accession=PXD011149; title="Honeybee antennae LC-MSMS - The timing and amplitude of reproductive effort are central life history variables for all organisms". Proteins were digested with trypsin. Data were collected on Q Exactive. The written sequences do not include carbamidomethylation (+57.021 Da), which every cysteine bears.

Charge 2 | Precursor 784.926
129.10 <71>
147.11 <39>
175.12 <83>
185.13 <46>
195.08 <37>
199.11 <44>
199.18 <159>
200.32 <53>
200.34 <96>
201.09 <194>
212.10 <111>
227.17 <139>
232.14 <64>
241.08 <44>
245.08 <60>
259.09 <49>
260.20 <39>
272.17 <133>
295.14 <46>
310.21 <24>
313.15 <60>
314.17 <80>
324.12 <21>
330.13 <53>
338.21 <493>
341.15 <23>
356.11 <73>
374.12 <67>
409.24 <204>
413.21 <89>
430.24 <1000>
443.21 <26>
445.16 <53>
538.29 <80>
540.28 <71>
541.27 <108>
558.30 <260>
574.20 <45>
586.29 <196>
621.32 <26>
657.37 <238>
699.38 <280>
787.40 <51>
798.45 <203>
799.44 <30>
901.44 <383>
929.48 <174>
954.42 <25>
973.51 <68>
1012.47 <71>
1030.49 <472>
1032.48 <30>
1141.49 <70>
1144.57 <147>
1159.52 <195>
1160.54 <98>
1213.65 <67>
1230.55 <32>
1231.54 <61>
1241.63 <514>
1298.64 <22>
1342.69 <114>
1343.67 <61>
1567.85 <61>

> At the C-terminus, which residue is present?
The residue is arginine (R).

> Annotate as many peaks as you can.
175.12 y1 | 272.17 y2 | 586.29 y5 | 699.38 y6 | 798.45 y7 | 929.48 y8 | 1144.57 y10 | 1241.63 y11 | 621.32 y11^2+ | 227.17 b2 | 310.21 b3-18 | 199.18 a2 | 295.14 int TPN-18 | 313.15 int TPN

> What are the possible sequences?
LITPNTMVLGQEPR 99%

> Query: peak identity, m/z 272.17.
At m/z 272.17: y2, corresponding to the last 2 residues (PR), charge 1+.

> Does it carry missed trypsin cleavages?
No.

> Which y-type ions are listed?
y1, y2, y5, y6, y7, y8, y10 and y11.